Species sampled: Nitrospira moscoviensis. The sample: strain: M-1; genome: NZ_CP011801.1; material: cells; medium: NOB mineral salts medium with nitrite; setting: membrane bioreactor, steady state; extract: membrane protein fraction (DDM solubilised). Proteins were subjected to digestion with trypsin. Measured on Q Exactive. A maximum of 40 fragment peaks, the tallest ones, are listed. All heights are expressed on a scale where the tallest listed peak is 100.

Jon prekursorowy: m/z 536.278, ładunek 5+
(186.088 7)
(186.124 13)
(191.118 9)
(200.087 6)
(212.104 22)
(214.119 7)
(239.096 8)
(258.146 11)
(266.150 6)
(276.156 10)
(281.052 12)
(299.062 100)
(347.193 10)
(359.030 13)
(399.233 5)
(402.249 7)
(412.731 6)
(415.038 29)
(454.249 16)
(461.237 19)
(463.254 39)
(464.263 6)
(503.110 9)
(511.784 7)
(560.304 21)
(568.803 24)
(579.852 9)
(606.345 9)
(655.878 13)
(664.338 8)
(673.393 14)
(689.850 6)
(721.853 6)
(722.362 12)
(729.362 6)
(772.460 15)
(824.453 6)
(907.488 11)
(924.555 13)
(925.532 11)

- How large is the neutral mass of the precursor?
  Subtract 1.00728 from the m/z and multiply the result by 5: 2676.354 Da.

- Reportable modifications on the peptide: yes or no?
  Yes, the peptide carries oxidation on M13.

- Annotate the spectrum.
  y2: 276.156
y3: 347.193
y4: 461.237
y5: 560.304
y6: 673.393
y7: 772.460
y12(2+): 664.338
y13(2+): 721.853
b2: 186.124
b7: 824.453
b7(2+): 412.731
b8(2+): 463.254
b9(2+): 511.784
b10(2+): 568.803
y2-H2O: 258.146
y13-CH4SO(2+): 689.850
b8-H2O: 907.488
b8-H2O(2+): 454.249
int. NA: 186.088
int. PN: 212.104
int. NV: 214.119

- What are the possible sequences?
  #1 GKHRPTFTPNVDM(+15.99)GDHVVIVNAEK	very strong

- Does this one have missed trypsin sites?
  1 in total, after K2.

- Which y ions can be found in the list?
  y2, y3, y4, y5, y6, y7, y12 and y13.